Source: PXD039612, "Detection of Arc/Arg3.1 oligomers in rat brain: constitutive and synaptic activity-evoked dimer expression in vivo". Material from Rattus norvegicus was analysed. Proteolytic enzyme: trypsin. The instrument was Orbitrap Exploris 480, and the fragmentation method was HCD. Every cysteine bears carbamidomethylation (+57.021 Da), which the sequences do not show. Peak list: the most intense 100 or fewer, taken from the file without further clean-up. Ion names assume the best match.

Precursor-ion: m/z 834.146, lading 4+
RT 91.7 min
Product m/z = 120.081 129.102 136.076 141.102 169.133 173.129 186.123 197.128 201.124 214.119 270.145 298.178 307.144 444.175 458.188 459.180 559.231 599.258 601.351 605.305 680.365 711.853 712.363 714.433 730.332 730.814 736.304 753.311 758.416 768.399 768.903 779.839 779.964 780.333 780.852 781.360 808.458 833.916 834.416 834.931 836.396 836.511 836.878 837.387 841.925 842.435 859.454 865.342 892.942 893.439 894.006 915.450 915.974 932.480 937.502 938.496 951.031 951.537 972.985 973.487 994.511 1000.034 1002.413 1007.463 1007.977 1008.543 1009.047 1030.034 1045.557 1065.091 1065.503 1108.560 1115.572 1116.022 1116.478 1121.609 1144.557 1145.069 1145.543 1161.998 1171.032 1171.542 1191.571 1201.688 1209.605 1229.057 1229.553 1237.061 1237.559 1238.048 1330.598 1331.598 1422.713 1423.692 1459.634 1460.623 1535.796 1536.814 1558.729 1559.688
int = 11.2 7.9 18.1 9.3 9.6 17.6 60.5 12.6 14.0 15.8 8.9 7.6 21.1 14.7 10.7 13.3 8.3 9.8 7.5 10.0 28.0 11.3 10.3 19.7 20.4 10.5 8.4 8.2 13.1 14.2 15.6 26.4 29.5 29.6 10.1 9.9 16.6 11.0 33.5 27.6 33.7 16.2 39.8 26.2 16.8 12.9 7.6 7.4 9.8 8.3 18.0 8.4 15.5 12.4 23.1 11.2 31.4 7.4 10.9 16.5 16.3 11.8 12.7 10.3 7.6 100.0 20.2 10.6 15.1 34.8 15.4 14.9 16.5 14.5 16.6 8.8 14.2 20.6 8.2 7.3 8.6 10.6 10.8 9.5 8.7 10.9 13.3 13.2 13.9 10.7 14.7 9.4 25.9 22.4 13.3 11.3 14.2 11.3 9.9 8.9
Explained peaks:
307.14	y2
599.26	y4
736.30	y5
865.34	y6
1002.41	y7
1330.60	y10
1459.63	y11
730.33	y11^2
779.84	y12^2
836.40	y13^2
892.94	y14^2
1007.46	y16^2
1237.06	y20^2
201.12	b2
129.10	y1-18
1171.03	y19-17^2
1558.73	y26-17^2
270.15	b3-18
173.13	a2
298.18	internal-PVT
458.19	internal-DDNI
136.08	immonium Y
893.44	y14^2 13C
1171.54	y19-17^2 13C
1237.56	y20^2 13C
1331.60	y10 13C
Best match: LSSPVTYIDQTDDNIIVETLNHEHYECK (firm)
Cleavages seen: 13 of 27 | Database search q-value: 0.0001 | Protein: Amine oxidase [flavin-containing] A (Maoa, P21396) | Taxon: Rattus norvegicus | Precursor neutral mass: 3332.555 Da | Stretches of unproven order: L1-S2, S3-I8, D9-D12, D13-N14, T19-N21, Y25-E26, C27-K28